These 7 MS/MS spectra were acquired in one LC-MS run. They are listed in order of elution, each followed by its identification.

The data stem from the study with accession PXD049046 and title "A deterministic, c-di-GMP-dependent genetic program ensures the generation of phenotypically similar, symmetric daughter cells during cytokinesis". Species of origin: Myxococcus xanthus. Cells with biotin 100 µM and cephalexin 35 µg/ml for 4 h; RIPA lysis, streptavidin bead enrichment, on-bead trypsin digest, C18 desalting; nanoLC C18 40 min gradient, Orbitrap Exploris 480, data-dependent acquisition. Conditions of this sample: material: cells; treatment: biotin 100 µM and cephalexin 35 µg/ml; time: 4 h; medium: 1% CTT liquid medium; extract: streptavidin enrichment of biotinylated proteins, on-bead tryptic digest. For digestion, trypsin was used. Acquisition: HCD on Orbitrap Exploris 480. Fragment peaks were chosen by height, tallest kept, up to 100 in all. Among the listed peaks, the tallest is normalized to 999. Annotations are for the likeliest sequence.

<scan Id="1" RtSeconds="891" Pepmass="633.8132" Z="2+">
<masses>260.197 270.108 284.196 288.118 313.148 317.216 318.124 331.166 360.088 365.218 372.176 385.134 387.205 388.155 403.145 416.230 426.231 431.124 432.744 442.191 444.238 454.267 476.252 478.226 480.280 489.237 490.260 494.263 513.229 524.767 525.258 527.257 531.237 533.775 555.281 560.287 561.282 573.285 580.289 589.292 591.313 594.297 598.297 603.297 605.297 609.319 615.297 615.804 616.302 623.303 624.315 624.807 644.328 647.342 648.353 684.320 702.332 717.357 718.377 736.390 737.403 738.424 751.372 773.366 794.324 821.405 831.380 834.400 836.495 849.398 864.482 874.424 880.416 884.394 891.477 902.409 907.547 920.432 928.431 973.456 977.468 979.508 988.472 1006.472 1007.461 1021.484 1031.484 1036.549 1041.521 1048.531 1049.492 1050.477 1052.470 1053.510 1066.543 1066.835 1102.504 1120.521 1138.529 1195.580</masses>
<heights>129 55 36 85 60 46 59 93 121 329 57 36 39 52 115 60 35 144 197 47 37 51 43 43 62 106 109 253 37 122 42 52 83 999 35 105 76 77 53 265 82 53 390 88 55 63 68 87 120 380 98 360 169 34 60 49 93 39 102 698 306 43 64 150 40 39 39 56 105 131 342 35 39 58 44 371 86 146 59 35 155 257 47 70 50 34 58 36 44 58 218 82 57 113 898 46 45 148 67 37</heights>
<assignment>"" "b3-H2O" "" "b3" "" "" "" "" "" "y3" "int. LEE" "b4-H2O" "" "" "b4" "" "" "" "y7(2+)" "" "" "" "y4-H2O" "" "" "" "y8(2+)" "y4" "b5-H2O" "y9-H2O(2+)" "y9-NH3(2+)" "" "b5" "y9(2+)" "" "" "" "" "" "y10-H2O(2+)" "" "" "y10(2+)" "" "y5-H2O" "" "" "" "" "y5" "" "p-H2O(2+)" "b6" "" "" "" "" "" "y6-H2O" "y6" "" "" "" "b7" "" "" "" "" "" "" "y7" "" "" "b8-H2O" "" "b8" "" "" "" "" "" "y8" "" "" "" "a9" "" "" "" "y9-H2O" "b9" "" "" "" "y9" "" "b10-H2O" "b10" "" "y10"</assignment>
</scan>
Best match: AESDKLEEFAK
How sure: near certain, 99%

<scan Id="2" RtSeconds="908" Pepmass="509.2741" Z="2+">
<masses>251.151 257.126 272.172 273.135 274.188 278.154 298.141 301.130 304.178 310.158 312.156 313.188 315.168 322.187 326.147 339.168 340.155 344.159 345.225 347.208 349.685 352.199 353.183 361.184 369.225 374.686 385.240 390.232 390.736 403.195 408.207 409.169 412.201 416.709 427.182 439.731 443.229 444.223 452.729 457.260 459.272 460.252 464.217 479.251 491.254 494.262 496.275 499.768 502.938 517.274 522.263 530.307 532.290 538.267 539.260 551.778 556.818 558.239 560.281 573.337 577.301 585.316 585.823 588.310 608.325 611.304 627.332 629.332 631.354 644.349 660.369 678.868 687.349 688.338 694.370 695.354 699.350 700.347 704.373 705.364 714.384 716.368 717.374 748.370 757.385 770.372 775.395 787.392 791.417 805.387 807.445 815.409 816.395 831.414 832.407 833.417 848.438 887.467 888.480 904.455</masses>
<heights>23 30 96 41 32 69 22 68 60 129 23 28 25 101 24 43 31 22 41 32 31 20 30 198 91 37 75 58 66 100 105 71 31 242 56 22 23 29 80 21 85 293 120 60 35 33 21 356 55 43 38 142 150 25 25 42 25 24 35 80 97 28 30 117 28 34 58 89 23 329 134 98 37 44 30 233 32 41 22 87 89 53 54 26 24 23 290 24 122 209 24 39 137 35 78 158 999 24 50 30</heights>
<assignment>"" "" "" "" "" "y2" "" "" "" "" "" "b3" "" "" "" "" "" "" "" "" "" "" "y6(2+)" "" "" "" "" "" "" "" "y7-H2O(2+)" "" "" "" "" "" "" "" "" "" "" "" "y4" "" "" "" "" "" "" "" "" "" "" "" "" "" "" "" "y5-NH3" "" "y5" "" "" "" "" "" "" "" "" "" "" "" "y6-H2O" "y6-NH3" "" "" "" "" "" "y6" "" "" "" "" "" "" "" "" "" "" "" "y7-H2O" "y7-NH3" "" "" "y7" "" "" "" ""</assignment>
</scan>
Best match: AIQQLGEMK
How sure: very likely, 90%
Another precursor seems to contribute: AVGFNANAVR (2+), giving y2 274.188, y3 345.225, y5 530.307, y6 644.349, y7 791.417, y8 848.438

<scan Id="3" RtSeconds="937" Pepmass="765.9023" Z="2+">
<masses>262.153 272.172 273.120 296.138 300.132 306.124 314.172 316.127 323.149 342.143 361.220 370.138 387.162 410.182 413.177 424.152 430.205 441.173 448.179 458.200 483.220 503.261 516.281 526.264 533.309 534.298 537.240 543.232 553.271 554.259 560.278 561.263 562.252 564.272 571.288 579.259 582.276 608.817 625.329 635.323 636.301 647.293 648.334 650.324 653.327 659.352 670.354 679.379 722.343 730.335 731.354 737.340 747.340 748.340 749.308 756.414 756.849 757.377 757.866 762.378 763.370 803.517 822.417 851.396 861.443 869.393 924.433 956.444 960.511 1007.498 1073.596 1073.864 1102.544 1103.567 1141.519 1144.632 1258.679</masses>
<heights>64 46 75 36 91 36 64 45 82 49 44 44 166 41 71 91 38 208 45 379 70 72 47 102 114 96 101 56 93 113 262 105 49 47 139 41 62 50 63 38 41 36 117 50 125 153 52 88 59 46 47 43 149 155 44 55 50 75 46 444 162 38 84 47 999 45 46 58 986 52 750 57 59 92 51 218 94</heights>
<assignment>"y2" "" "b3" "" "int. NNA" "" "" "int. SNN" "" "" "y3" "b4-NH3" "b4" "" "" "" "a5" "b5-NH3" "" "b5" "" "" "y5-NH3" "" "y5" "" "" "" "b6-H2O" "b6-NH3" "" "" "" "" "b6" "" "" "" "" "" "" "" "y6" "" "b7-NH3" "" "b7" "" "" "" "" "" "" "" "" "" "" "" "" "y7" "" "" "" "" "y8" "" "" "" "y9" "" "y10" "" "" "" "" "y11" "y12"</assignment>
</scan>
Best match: ASNNALVVNDATVSR
How sure: very likely, 90%

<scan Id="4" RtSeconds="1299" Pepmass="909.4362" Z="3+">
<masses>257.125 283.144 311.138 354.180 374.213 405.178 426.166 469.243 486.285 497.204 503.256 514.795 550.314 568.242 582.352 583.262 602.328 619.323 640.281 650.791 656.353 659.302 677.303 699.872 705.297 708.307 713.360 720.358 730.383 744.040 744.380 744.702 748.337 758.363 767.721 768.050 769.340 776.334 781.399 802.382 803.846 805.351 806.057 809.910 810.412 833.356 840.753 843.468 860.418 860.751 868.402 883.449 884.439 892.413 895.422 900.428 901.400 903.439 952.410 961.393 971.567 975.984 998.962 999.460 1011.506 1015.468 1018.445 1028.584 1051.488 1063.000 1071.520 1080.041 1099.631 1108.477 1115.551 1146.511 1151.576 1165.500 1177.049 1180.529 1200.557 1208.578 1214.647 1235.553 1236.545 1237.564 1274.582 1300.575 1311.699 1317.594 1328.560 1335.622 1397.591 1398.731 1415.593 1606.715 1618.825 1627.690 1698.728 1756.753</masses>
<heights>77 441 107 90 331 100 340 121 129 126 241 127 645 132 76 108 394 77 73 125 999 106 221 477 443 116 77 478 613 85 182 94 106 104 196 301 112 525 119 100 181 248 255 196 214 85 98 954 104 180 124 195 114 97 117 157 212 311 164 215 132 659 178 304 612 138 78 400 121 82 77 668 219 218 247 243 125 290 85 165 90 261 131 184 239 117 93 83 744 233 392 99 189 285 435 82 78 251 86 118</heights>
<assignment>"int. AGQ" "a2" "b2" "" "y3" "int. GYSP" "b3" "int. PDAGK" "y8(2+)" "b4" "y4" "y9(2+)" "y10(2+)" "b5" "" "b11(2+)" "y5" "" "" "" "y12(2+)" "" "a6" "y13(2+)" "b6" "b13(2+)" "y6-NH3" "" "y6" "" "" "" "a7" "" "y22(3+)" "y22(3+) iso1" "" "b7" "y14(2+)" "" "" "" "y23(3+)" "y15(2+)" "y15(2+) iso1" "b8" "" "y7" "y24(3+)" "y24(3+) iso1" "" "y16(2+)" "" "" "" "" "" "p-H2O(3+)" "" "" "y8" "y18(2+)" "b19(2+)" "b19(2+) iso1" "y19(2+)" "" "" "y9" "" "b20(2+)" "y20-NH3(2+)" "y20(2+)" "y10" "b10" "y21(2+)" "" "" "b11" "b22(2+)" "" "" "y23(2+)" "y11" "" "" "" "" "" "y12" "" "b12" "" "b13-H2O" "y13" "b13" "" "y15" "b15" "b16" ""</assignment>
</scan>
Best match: FYDAAHAGQFGYSPDAGKLQVEAQR
How sure: near certain, 99%
Another precursor seems to contribute: NVSAMHEVFPMGTEDR (2+), giving y7 805.351, b8 868.402, b9 1015.468, y9 1051.488, y10 1180.529, b12 1300.575, y11 1317.594

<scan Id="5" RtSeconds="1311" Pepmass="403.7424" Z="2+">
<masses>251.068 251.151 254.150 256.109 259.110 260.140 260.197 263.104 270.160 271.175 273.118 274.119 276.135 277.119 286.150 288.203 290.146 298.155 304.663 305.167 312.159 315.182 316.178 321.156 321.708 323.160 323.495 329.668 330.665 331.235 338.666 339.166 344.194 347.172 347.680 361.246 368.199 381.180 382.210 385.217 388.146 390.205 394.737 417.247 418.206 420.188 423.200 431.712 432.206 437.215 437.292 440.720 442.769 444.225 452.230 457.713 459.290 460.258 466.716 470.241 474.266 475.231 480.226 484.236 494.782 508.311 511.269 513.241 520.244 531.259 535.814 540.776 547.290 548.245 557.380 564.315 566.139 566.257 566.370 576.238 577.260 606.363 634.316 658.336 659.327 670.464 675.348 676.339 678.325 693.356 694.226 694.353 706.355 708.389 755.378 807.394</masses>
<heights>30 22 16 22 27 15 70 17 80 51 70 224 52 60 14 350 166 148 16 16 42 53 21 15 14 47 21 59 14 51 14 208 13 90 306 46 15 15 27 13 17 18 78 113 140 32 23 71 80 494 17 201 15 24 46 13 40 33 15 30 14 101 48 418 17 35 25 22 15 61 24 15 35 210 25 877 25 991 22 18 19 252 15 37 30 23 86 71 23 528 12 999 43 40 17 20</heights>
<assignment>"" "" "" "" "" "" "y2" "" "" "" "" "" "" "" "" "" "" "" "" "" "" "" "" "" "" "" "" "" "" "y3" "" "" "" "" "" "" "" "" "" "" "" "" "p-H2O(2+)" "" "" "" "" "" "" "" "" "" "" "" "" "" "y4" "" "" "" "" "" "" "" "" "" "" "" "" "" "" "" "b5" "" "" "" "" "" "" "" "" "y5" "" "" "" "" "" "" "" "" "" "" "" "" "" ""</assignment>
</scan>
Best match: SLFQAIK
How sure: very likely, 90%

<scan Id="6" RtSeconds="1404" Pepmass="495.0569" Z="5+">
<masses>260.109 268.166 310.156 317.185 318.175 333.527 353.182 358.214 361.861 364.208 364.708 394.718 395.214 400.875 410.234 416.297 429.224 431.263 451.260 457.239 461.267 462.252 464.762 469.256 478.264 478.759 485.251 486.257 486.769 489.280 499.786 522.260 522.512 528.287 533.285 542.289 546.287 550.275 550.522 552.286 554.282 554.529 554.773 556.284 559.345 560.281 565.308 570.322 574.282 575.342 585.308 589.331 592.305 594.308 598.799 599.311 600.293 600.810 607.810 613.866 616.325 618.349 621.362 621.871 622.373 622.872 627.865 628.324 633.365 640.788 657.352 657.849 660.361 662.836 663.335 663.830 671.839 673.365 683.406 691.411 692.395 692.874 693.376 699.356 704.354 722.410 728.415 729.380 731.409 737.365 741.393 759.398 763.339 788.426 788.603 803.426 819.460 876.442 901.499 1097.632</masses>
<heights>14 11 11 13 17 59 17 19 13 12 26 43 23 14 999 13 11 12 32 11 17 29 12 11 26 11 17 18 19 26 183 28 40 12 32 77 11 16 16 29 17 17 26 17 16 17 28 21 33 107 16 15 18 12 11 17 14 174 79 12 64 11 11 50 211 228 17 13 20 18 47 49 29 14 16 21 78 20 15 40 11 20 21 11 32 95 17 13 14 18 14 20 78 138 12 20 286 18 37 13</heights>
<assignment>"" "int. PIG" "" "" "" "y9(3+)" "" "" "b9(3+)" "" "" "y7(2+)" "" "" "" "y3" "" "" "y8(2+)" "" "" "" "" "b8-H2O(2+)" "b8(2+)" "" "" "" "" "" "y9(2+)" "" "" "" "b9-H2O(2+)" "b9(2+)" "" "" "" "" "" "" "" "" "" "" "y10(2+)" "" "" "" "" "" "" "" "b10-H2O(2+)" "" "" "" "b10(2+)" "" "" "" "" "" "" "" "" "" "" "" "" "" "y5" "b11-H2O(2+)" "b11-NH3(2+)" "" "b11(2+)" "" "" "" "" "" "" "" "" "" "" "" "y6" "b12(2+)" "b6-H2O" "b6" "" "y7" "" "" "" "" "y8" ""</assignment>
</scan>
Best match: EKLNHHPVQMQMPIGAEDRLK
How sure: near certain, 99%

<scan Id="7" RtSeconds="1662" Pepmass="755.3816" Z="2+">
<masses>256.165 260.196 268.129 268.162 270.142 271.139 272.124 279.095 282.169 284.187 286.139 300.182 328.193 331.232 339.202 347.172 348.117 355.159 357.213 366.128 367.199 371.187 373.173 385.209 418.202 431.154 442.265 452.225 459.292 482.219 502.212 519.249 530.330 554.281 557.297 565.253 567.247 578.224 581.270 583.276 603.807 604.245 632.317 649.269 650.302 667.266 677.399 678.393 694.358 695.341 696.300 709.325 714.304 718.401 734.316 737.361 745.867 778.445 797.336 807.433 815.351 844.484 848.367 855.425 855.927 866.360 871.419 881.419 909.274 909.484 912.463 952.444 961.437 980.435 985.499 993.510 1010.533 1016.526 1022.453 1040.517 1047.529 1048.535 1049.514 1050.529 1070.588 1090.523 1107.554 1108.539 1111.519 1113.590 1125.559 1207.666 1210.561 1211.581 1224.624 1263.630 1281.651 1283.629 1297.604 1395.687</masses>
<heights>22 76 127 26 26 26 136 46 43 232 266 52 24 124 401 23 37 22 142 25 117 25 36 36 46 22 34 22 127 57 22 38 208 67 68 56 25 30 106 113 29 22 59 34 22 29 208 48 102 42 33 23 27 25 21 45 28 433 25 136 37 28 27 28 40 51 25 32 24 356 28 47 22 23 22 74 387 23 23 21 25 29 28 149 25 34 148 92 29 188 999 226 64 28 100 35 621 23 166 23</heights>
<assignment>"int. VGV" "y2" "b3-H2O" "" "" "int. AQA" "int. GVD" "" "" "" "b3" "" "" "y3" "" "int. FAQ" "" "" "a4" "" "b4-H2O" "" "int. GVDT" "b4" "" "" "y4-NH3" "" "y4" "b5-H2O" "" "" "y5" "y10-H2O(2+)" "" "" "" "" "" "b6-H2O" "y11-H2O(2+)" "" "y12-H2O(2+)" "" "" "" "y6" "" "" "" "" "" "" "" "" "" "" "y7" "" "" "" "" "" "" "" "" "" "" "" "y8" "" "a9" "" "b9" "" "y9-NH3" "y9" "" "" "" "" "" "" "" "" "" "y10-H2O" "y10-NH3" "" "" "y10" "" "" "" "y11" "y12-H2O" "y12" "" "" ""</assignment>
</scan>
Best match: EVGVDTMTFAQALK
How sure: near certain, 99%